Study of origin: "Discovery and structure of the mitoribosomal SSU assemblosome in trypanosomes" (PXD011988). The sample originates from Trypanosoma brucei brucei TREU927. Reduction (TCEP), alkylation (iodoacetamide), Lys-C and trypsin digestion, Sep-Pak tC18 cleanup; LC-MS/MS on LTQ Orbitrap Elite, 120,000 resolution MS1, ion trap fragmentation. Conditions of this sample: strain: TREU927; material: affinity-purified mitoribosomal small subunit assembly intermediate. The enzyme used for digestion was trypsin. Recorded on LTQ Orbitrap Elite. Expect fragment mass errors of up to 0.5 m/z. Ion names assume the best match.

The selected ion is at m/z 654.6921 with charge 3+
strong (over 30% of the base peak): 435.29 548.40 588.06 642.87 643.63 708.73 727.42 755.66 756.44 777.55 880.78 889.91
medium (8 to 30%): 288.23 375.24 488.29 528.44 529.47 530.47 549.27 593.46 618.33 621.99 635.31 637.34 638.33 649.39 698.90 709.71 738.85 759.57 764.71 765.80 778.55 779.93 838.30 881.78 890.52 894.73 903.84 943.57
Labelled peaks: 288.23 y2, 435.29 y3, 548.40 y4, 649.39 y5, 777.55 y7, 618.33 y11²⁺, 889.91 y16²⁺, 528.44 b5, 727.42 b7, 943.57 b9, 593.46 b11²⁺, 621.99 b12²⁺, 764.71 b15²⁺, 894.73 b17²⁺, 638.33 b6-H2O, 698.90 b14-H2O²⁺, 755.66 b15-H2O²⁺, 778.55 y7 13C
Assignment: AITELQASELEGATLFLR, near certain
From protein: RNA-binding protein, putative (Tb10.406.0050, Q389P7)
Residues: 242-259
Precursor neutral mass: 1961.054 Da
Order taken from the database: A1-I2, T3-L5, Q6-A7, S8-E9, L10-E11